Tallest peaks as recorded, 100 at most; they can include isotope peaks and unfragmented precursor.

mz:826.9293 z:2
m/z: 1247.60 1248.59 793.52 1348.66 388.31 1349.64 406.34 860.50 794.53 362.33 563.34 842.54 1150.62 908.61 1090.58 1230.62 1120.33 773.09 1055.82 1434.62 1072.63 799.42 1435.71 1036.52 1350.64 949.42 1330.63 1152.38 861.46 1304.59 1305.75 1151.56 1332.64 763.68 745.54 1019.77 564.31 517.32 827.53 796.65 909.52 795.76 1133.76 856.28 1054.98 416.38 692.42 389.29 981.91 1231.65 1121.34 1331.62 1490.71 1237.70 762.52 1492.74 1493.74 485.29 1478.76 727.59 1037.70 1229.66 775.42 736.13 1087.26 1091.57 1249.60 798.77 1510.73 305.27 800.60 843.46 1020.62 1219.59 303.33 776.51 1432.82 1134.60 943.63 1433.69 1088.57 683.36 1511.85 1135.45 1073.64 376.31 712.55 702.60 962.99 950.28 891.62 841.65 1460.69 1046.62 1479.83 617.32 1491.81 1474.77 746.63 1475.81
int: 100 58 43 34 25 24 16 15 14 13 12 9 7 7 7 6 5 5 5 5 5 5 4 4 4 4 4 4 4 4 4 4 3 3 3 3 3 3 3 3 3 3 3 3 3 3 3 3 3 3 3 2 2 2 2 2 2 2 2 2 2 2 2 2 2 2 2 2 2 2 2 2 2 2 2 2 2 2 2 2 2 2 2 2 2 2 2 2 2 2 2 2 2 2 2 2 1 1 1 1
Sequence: (+304.21)-TPNQDTEFLQR (0.99)
Modifications: an iTRAQ 8-plex tag on the N-terminus
Calculated mass: 1651.8473 Da
Matched intensity: 62%
Bonds covered: 9 of 10
Protein match: PNMA family member 2 (Pnma2, D4A068)
Neutral mass: 1651.844 Da
Order not fixed by the main ion series: L9-Q10
Fragment matches:
| m/z | ion |
|---|---|
| 388.31 | y6-H2O++ |
| 406.34 | b1 |
| 416.38 | y3 |
| 485.29 | b2-H2O |
| 563.34 | y4 |
| 564.31 | y4 isotope |
| 692.42 | y5 |
| 727.59 | b4-H2O |
| 745.54 | b4 |
| 746.63 | b4 isotope |
| 775.42 | y6-H2O |
| 793.52 | y6 |
| 794.53 | y6 isotope |
| 842.54 | b5-H2O |
| 860.50 | b5 |
| 861.46 | b5 isotope |
| 908.61 | y7 |
| 909.52 | y7 isotope |
| 1036.52 | y8 |
| 1037.70 | y8 isotope |
| 1072.63 | b7-H2O |
| 1090.58 | b7 |
| 1091.57 | b7 isotope |
| 1150.62 | y9 |
| 1151.56 | y9 isotope |
| 1229.66 | y10-H2O |
| 1230.62 | y10-NH3 |
| 1231.65 | y10-NH3 isotope |
| 1237.70 | b8 |
| 1247.60 | y10 |
| 1248.59 | y10 isotope |
| 1332.64 | b9-H2O |
| 1478.76 | b10 |
| 1479.83 | b10 isotope |

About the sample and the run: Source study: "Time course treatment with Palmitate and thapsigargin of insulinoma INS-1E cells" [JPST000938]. Sample origin: Rattus rattus. Recorded for this sample: material: INS-1E insulinoma cells; strain: INS-1E. The proteins had been digested by trypsin. These are CID spectra acquired on LTQ Orbitrap Velos. Fragment m/z values are accurate only to about 0.5.